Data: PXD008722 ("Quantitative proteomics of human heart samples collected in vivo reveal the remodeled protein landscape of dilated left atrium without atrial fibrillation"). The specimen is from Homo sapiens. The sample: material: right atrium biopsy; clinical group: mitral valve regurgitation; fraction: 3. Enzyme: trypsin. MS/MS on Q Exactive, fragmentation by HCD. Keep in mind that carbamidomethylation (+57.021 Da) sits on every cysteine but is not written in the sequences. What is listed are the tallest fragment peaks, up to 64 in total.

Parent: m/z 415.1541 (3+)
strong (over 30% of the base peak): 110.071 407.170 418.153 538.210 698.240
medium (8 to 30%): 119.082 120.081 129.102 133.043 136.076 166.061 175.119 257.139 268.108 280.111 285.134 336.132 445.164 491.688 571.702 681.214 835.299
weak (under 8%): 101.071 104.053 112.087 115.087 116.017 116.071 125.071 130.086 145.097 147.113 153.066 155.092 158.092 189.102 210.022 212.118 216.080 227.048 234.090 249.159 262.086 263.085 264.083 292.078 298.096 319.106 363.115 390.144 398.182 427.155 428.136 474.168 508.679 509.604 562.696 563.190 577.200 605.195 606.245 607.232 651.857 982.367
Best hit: unassigned